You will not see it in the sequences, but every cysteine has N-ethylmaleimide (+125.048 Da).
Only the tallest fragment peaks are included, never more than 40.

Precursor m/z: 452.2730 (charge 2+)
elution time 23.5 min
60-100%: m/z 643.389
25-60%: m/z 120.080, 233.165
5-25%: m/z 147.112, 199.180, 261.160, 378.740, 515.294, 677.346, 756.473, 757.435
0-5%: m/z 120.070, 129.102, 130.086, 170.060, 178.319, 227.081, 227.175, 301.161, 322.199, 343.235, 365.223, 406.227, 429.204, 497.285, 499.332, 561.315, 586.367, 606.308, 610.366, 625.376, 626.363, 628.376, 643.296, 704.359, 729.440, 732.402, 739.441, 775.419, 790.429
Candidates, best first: {"FLGSRPVK": "99%"}
Monoisotopic mass: 902.5338 Da; Matched intensity: 83%; Cleavages seen: 6 of 7; Order not shown by the fragments: P6-V7
What each peak is:
mz,ion
147.112,y1
343.235,y3
499.332,y4
586.367,y5
643.389,y6
322.199,y6^2
756.473,y7
378.740,y7^2
261.160,b2
561.315,b5
757.435,b7
129.102,y1-H2O
130.086,y1-NH3
625.376,y6-H2O
626.363,y6-NH3
739.441,y7-NH3
233.165,a2
729.440,a7
301.161,int. GSR
120.080,F immonium

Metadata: The study covers Yarrowia lipolytica and Rhodotorula toruloides. Sample details: strain: IFO0880; material: cells; method: label-free data-dependent acquisition, Orbitrap Fusion Lumos. The protease used was trypsin. Fragmentation type: HCD.